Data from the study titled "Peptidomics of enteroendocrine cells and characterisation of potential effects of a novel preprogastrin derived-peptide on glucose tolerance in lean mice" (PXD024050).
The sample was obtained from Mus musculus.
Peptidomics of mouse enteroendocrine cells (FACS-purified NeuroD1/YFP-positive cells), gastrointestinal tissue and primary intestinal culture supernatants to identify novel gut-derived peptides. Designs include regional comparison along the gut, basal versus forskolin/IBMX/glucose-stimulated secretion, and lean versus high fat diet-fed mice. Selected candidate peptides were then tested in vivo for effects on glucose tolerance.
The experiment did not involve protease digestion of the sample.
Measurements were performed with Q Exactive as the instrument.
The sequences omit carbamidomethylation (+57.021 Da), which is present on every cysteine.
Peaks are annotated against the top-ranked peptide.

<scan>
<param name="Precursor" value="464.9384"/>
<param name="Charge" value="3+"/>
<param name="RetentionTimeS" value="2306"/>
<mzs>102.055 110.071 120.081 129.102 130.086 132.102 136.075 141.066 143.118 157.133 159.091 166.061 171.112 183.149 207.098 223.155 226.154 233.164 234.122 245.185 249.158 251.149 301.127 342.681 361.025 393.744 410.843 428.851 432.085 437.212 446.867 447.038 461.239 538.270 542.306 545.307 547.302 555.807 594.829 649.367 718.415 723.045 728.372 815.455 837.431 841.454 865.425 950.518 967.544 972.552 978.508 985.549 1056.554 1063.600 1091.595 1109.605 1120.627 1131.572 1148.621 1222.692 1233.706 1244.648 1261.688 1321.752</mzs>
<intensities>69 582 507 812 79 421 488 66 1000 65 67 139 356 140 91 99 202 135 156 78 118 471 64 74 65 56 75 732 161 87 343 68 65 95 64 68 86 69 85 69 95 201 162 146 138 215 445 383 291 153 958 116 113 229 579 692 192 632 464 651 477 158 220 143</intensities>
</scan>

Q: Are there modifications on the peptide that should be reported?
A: No.

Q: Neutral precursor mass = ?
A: Multiplying (m/z − 1.00728) by 3 gives a neutral mass of 1391.793 Da.

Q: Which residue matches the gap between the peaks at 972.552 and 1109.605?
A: Between the peaks lies a gap of 137.053, matching histidine (H), for which the residue mass is 137.059.

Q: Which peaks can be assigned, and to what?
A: 132.102: y1, 245.185: y2, 545.307: y4, 393.744: y6²⁺, 972.552: y8, 1109.605: y9, 1222.692: y10, 1321.752: y11, 171.112: b2, 985.549: b9, 1148.621: b10, 1261.688: b11, 1091.595: y9-H2O, 967.544: b9-H2O, 1131.572: b10-NH3, 143.118: a2, 1120.627: a10, 1233.706: a11, 223.155: int. LH-CO, 251.149: int. LH, 301.127: int. HY, 437.212: int. LHGE, 542.306: int. IKHY, 102.055: E immonium, 110.071: H immonium, 136.075: Y immonium

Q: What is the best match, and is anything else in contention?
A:
  AVLHGEIKHYLL [confident]

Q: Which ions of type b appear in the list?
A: b2, b9, b10 and b11.

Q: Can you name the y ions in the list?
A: y1, y2, y4, y6, y8, y9, y10 and y11.

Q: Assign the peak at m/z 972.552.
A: Peak at m/z 972.552, assigned y8: the last 8 residues (GEIKHYLL), charge 1+.

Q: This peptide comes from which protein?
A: Protein disulfide-isomerase A2 (Pdia2, D3Z6P0), residues 369 to 380.